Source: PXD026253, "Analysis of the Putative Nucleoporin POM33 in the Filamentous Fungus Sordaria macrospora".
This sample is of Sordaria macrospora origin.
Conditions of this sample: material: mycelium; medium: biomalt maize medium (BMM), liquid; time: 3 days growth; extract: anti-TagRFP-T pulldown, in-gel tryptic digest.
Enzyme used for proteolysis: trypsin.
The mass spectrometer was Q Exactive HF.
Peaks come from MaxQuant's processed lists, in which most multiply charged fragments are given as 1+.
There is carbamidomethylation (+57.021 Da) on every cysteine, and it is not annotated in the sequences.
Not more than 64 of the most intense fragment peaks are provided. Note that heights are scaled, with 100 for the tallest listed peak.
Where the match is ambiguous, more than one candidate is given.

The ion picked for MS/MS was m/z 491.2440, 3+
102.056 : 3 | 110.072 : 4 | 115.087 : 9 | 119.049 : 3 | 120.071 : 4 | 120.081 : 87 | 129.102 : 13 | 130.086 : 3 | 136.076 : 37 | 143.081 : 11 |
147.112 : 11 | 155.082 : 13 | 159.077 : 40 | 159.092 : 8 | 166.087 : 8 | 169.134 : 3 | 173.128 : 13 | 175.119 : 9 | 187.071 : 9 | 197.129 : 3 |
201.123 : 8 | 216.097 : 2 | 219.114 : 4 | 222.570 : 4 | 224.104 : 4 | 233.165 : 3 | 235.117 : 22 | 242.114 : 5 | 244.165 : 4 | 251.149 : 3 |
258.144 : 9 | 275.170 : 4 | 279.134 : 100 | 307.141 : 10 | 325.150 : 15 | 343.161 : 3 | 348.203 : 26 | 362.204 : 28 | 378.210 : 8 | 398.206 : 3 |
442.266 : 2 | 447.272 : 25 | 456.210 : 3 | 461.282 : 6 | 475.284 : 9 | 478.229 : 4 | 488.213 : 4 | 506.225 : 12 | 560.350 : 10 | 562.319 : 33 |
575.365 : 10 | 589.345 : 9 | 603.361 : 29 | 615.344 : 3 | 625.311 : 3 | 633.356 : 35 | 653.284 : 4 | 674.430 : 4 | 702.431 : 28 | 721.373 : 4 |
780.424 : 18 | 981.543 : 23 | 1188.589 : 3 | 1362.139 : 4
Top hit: DAPGSTYFASLSQK (0.90)
Mods: none
Molecular formula: C65H98N16O23
Theoretical neutral mass: 1470.6991 Da
Error: +7.5 ppm
Explained intensity: 44%
Bond coverage: 9 of 13
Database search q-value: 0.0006
Protein: Band 7 domain-containing protein (SMACR_07504, A0A8S8ZGI3)
Organism: Sordaria macrospora
Explained peaks:
102.056 : 3 "n/a" | 110.072 : 4 "n/a" | 115.087 : 9 "n/a" | 119.049 : 3 "n/a" | 120.071 : 4 "n/a" | 120.081 : 87 "imm. F" | 129.102 : 13 "y1-H2O" | 130.086 : 3 "y1-NH3" | 136.076 : 37 "imm. Y" | 143.081 : 11 "n/a" |
147.112 : 11 "y1" | 155.082 : 13 "n/a" | 159.077 : 40 "a2" | 159.092 : 8 "n/a" | 166.087 : 8 "n/a" | 169.134 : 3 "n/a" | 173.128 : 13 "n/a" | 175.119 : 9 "n/a" | 187.071 : 9 "b2" | 197.129 : 3 "n/a" |
201.123 : 8 "n/a" | 216.097 : 2 "n/a" | 219.114 : 4 "n/a" | 222.570 : 4 "n/a" | 224.104 : 4 "internal PGS-H2O" | 233.165 : 3 "n/a" | 235.117 : 22 "n/a" | 242.114 : 5 "internal PGS" | 244.165 : 4 "n/a" | 251.149 : 3 "n/a" |
258.144 : 9 "y2-NH3" | 275.170 : 4 "y2" | 279.134 : 100 "n/a" | 307.141 : 10 "n/a" | 325.150 : 15 "n/a" | 343.161 : 3 "internal PGST" | 348.203 : 26 "n/a" | 362.204 : 28 "y3" | 378.210 : 8 "n/a" | 398.206 : 3 "n/a" |
442.266 : 2 "n/a" | 447.272 : 25 "n/a" | 456.210 : 3 "n/a" | 461.282 : 6 "n/a" | 475.284 : 9 "y4" | 478.229 : 4 "n/a" | 488.213 : 4 "n/a" | 506.225 : 12 "internal PGSTY" | 560.350 : 10 "n/a" | 562.319 : 33 "y5" |
575.365 : 10 "n/a" | 589.345 : 9 "n/a" | 603.361 : 29 "n/a" | 615.344 : 3 "y6-H2O" | 625.311 : 3 "n/a" | 633.356 : 35 "y6" | 653.284 : 4 "n/a" | 674.430 : 4 "n/a" | 702.431 : 28 "n/a" | 721.373 : 4 "n/a" |
780.424 : 18 "y7" | 981.543 : 23 "n/a" | 1188.589 : 3 "y11" | 1362.139 : 4 "n/a"